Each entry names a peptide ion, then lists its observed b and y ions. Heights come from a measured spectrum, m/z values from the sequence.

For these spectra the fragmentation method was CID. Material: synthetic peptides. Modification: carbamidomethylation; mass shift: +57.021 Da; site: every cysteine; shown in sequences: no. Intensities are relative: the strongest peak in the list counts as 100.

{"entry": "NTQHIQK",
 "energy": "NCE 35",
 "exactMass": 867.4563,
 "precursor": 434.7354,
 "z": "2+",
 "mz_values": [147.113,216.098,241.111,263.161,275.171,297.653,327.190,344.156,361.683,377.714,388.255,481.215,525.314,594.299,653.373,722.358,754.421],
 "intensity_values": [25,25,1,1,32,1,7,9,4,92,37,28,83,51,100,77,6],
 "assignment": ["y1+","b2+","b4++","y4++","y2+","b5++","y5++","b3+","b6++","y6++","y3+","b4+","y4+","b5+","y5+","b6+","y6+"]}

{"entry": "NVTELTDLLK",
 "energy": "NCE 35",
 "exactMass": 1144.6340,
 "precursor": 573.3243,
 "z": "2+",
 "mz_values": [214.119,260.197,295.181,315.166,373.281,416.245,444.209,466.769,488.308,516.303,557.293,589.356,658.341,702.440,773.368,831.482,886.452,932.530,999.536,1031.598],
 "intensity_values": [22,5,1,4,3,1,5,4,9,4,9,11,4,14,1,14,5,100,6,1],
 "assignment": ["b2+","y2+","y5++","b3+","y3+","y7++","b4+","y8++","y4+","y9++","b5+","y5+","b6+","y6+","b7+","y7+","b8+","y8+","b9+","y9+"]}

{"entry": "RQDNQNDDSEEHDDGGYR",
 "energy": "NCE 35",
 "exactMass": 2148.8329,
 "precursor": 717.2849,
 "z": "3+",
 "mz_values": [257.622,284.130,285.167,321.651,338.182,378.673,395.204,400.194,410.173,436.186,452.225,474.694,514.237,537.216,539.215,567.252,582.731,601.737,640.245,642.295,666.258,682.279,697.758,734.788,754.780,756.338,792.301,819.338,849.815,871.365,875.830,878.326,906.836,933.344,948.381,986.392,988.368,997.373,1073.424,1077.423,1164.455,1202.467,1279.482,1331.509,1394.509,1468.568,1508.552,1583.595],
 "intensity_values": [1,1,5,1,2,1,5,30,35,2,100,8,8,4,5,75,71,1,41,17,5,71,5,20,2,13,57,40,76,50,24,3,7,2,19,74,20,2,8,5,5,21,3,27,1,1,1,1],
 "assignment": ["b4++","y5++","b2+","b5++","y2+","b6++","y3+","b3+","y7++","b7++","y4+","y8++","b4+","b9++","y9++","y5+","y10++","b10++","y11++","b5+","b11++","y6+","y12++","b12++","y13++","b6+","b13++","y7+","b14++","b7+","y15++","b15++","b16++","y16++","y8+","b8+","b17++","y17++","b9+","y9+","y10+","b10+","y11+","b11+","y12+","b12+","y13+","b13+"]}

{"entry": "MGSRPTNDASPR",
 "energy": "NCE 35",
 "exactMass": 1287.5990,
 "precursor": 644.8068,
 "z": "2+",
 "mz_values": [189.069,272.172,276.101,315.655,359.204,380.683,430.190,430.241,432.202,465.709,507.260,509.225,529.255,545.268,550.776,579.286,630.303,659.311,744.346,760.358,857.411,859.373,930.410,1013.512,1017.442,1114.495,1157.566],
 "intensity_values": [1,5,3,1,2,1,92,92,11,1,1,1,1,3,1,1,6,1,2,1,28,100,3,2,10,1,1],
 "assignment": ["b2+","y2+","b3+","b6++","y3+","y7++","b8++","y4+","b4+","b9++","y9++","b10++","b5+","y5+","y10++","y11++","b6+","y6+","b7+","y7+","y8+","b8+","b9+","y9+","b10+","b11+","y11+"]}

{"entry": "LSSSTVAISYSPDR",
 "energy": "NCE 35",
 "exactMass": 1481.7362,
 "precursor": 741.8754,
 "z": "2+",
 "mz_values": [288.155,290.146,375.187,387.199,419.209,474.231,476.235,504.261,554.785,575.304,598.301,637.294,641.817,646.341,685.333,724.326,759.425,837.410,846.457,908.447,1007.516,1009.520,1096.552,1108.563,1193.605,1195.595,1282.627,1308.632,1369.659],
 "intensity_values": [1,1,1,19,1,46,3,1,2,7,1,29,4,8,2,100,8,27,6,41,10,9,9,5,1,2,1,2,1],
 "assignment": ["b3+","y2+","b4+","y3+","y7++","y4+","b5+","y9++","y10++","b6+","y11++","y5+","y12++","b7+","y13++","y6+","b8+","y7+","b9+","y8+","y9+","b10+","b11+","y10+","b12+","y11+","y12+","b13+","y13+"]}